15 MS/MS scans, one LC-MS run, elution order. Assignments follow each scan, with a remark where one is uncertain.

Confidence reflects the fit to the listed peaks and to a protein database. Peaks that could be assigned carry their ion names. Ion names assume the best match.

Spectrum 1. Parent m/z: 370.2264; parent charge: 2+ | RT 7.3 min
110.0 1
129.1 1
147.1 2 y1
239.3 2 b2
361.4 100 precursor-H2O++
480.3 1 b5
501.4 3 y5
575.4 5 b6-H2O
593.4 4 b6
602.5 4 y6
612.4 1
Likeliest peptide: HTGALLK (probable, 85%); other (outside chance, 15%)
PTMs: none; Monoisotopic mass: 738.4388 Da; Cleavages seen: 4 of 6; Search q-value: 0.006; Residues the ladder does not order: G3-L5

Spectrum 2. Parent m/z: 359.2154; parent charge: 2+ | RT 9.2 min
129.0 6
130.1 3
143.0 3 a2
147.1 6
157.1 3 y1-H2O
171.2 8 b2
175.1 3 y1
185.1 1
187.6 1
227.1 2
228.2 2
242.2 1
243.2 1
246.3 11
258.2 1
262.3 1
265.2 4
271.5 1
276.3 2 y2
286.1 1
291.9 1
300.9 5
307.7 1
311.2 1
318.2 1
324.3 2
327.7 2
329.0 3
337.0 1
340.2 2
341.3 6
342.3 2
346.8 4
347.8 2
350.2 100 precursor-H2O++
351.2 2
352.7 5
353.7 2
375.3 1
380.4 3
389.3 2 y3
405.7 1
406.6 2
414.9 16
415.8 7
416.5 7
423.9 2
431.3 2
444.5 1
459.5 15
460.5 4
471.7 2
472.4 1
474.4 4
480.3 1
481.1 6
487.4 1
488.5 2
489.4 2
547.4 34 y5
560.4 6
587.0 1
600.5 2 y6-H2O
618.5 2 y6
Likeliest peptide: VASALTR (probable, 85%); other (outside chance, 15%)
PTMs: none; Monoisotopic mass: 716.4181 Da; Cleavages seen: 5 of 6; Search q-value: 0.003; Residues the ladder does not order: S3-A4

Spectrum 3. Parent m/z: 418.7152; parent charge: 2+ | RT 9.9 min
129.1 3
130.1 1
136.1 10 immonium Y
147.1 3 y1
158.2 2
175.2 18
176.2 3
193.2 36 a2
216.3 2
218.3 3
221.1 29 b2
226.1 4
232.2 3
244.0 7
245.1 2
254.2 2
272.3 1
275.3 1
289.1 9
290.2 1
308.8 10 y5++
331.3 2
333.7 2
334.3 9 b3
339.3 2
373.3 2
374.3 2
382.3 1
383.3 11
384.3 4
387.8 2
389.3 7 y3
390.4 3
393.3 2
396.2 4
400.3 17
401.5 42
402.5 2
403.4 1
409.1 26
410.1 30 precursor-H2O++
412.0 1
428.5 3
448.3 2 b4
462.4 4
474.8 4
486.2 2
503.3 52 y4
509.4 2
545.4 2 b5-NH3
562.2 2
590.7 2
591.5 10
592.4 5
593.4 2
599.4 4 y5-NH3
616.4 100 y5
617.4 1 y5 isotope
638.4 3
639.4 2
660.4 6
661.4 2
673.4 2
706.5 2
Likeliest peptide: GYLNNQK (probable, 95%)
PTMs: none; Monoisotopic mass: 835.4188 Da; Cleavages seen: 4 of 6; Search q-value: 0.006; Residues the ladder does not order: G1-Y2, N5-Q6

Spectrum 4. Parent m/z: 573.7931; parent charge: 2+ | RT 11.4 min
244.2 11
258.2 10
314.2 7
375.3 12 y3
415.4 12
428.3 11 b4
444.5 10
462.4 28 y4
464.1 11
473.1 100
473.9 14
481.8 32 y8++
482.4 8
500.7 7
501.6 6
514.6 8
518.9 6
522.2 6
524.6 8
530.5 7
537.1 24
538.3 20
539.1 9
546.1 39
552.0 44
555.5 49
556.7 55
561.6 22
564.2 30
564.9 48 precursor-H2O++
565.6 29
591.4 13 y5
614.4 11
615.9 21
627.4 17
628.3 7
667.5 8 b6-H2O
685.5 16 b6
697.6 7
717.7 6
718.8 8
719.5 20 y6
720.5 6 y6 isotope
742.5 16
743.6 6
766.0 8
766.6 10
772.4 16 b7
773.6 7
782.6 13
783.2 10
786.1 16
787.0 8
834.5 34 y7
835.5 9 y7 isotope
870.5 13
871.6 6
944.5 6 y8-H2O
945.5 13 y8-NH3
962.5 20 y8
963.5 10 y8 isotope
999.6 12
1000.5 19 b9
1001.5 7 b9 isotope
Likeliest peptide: AIQDKESPMK (secure, 99%)
PTMs: none; Monoisotopic mass: 1145.5751 Da; Cleavages seen: 7 of 9; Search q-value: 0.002; Residues the ladder does not order: A1-I2, P8-M9

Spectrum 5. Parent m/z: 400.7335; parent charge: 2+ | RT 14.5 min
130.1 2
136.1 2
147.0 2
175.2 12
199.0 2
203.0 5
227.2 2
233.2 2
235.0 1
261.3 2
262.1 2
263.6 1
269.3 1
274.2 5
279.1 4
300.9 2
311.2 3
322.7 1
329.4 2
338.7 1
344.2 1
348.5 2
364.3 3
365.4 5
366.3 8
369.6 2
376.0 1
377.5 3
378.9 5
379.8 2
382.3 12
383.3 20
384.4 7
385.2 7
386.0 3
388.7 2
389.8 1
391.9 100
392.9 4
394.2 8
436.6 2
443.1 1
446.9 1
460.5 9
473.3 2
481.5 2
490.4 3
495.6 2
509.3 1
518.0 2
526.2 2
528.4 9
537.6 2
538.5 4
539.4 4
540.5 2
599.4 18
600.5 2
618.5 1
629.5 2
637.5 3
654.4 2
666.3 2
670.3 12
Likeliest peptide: unassigned

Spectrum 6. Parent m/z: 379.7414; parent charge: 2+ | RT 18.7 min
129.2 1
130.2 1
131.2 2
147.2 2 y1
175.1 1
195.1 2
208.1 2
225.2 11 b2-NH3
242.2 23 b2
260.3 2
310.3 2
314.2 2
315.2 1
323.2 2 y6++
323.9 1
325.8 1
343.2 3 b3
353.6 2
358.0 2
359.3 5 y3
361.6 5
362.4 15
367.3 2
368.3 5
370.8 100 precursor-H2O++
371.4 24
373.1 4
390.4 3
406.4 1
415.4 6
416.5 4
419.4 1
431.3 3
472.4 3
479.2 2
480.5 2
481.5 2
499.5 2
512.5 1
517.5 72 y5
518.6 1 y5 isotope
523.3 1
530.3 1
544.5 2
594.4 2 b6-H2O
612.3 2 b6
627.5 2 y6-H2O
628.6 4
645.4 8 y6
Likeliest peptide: LQTGVIK (probable, 95%)
PTMs: none; Monoisotopic mass: 757.4698 Da; Cleavages seen: 5 of 6; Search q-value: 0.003; Residues the ladder does not order: V5-I6

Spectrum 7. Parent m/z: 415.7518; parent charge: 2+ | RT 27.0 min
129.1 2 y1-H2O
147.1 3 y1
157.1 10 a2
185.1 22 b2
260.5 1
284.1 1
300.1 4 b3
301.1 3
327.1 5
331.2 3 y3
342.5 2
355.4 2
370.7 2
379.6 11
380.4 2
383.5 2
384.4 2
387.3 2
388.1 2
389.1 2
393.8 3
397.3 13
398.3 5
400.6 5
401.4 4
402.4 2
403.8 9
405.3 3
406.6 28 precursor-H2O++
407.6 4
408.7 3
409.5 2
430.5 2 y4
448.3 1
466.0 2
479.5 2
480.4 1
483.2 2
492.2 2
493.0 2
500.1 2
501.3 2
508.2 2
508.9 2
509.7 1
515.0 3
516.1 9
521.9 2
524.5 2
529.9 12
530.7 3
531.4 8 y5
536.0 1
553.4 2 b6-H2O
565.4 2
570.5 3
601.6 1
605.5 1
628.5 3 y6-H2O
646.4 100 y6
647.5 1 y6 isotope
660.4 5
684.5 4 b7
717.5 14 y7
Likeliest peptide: LADTVAIK (secure, 99%)
PTMs: none; Monoisotopic mass: 829.4909 Da; Cleavages seen: 6 of 7; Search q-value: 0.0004; Residues the ladder does not order: A6-I7

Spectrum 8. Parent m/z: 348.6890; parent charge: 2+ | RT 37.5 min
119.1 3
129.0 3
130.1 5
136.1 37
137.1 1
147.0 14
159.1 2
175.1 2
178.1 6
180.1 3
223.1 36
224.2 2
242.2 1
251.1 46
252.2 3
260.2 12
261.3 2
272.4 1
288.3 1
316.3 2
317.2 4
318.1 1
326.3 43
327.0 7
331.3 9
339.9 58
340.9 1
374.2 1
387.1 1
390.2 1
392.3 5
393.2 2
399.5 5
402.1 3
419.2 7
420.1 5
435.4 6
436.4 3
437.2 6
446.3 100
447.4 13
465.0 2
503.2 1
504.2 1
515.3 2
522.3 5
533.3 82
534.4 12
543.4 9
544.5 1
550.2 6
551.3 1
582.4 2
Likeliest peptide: unassigned

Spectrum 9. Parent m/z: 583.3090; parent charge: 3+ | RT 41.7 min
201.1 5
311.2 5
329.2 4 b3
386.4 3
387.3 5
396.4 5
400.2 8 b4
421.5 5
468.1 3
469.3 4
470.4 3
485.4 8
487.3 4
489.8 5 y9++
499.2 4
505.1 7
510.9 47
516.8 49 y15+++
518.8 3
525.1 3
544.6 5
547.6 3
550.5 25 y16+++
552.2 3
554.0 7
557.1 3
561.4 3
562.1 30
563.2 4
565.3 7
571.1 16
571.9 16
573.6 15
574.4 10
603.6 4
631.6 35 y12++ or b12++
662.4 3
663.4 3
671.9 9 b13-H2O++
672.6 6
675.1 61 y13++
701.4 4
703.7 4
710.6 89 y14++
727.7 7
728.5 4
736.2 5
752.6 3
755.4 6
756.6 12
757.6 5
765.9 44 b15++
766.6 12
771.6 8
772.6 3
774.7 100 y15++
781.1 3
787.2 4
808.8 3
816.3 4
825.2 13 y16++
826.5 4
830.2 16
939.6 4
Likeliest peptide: VTQASPADYEKAVVAAK (secure, 99%)
PTMs: none; Monoisotopic mass: 1746.9152 Da; Cleavages seen: 6 of 16; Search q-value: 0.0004; Residues the ladder does not order: S5-D8, Y9-A15, A16-K17

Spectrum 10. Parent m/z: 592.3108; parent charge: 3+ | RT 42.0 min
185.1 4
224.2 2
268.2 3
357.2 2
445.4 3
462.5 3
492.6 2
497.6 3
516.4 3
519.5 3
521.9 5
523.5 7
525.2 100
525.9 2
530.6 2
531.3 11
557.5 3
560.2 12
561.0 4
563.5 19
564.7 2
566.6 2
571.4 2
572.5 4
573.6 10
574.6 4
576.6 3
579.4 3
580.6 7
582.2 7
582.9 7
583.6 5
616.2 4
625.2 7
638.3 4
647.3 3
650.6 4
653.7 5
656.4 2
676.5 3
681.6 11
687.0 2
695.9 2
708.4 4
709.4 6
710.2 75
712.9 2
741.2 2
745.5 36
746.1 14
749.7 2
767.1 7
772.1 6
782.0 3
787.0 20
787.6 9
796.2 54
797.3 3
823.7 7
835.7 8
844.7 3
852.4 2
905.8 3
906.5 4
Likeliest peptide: unknown

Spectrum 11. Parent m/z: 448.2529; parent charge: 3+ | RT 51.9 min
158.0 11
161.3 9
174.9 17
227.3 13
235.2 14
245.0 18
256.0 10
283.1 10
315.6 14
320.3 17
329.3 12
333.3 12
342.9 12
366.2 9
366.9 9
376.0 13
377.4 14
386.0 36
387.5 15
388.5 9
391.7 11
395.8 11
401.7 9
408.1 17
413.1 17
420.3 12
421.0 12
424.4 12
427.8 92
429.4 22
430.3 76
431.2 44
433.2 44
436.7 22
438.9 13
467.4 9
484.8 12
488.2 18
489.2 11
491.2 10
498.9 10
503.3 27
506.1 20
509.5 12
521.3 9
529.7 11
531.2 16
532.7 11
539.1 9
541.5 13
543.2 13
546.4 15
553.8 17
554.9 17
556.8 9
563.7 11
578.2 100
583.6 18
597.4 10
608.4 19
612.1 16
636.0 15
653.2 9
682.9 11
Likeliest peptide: unidentified

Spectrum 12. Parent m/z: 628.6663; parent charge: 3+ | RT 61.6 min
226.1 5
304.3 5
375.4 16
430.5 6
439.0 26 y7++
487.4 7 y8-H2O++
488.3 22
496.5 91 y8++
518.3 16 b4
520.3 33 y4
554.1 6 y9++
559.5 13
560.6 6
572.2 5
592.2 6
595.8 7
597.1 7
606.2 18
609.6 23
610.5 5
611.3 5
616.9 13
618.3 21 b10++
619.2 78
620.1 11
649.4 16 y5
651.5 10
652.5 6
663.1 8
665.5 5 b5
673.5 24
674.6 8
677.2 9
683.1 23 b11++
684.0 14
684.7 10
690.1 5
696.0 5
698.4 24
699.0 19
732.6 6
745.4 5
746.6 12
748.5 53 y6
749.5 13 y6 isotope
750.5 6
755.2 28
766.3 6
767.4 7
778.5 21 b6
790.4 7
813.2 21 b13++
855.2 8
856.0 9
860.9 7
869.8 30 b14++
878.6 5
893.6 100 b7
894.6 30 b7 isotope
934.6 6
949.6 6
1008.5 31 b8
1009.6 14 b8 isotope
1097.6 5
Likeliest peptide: FVRDFLDDKVEPYLK (secure, 99%)
PTMs: none; Monoisotopic mass: 1882.9829 Da; Cleavages seen: 10 of 14; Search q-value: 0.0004; Residues the ladder does not order: F1-D4, P12-Y13

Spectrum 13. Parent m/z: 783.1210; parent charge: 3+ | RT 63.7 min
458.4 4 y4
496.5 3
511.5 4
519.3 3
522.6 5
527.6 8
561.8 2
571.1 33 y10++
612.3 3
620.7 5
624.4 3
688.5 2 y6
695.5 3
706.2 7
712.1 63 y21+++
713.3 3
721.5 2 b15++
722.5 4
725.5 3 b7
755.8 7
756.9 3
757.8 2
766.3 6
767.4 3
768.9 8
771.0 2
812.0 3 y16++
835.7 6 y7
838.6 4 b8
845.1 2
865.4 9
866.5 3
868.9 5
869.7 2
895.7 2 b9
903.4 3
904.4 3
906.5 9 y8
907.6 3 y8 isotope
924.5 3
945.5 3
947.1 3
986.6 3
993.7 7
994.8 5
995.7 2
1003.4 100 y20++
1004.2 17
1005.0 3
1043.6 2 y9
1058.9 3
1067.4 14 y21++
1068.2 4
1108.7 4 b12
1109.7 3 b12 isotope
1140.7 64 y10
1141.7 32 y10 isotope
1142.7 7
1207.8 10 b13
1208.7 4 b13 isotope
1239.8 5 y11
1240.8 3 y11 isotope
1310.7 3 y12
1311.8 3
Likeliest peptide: TIKPTAIIGAAAVPHAFTEGIIR (secure, 99%)
PTMs: none; Monoisotopic mass: 2346.3424 Da; Cleavages seen: 13 of 22; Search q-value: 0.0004; Residues the ladder does not order: T1-I2, P4-I7, T18-E19, G20-R23

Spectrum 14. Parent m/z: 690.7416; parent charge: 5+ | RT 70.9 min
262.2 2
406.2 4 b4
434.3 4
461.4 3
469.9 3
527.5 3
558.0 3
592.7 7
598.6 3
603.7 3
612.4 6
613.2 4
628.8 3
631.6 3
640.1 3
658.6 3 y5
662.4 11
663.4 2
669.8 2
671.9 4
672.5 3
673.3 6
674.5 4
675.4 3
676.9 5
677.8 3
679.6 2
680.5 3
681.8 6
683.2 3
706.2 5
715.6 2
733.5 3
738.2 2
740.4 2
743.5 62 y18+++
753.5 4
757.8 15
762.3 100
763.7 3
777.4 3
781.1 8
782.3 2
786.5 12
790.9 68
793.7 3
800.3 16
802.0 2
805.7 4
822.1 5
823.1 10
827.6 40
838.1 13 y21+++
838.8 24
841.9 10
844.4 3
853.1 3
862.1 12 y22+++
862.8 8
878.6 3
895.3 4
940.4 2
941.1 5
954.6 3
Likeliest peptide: SGFNPQHVADGLYGNHLNVMDWTTHELIKR (probable, 90%)
PTMs: none; Monoisotopic mass: 3448.6735 Da; Cleavages seen: 5 of 29; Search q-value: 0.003; Source protein: Methanethiol oxidase (CGI_10018510, K1QI40); Residues: 209-238; Organism: Magallana gigas; Residues the ladder does not order: S1-N4, P5-V8, D10-L12, Y13-H25, E26-R30

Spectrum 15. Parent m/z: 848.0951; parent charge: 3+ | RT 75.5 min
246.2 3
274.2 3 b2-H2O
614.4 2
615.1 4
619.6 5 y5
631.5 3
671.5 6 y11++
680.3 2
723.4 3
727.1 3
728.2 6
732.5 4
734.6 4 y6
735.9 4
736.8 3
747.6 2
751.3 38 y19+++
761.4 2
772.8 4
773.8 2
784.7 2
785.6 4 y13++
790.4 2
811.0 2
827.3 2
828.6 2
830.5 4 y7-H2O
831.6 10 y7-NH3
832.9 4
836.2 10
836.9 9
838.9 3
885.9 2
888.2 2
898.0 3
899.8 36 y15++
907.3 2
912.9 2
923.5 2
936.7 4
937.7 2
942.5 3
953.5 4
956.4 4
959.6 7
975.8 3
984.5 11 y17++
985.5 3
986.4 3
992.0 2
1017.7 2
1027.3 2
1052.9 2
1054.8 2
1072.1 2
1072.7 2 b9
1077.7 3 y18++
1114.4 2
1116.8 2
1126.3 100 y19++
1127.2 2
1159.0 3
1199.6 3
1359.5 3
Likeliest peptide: QYPWGLVEVENLEHNDFIALR (secure, 99%)
PTMs: none; Monoisotopic mass: 2541.2652 Da; Cleavages seen: 9 of 20; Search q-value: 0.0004; Residues the ladder does not order: Q1-Y2, G5-L6, V7-E8, N11-N15, F17-R21

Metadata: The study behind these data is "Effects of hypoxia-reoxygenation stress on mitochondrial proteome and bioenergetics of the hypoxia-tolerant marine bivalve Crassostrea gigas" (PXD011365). Source organism: Magallana gigas. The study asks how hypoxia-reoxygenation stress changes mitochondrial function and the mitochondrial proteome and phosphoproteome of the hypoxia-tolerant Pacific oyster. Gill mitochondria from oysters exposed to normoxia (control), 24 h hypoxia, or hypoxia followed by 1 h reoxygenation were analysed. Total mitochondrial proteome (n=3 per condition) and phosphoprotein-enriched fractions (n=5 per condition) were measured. Recorded for this sample: material: gill mitochondria. Proteolysis was carried out with trypsin. Precursor fragmentation: CID. MS2 resolution: low (0.5 m/z tolerance).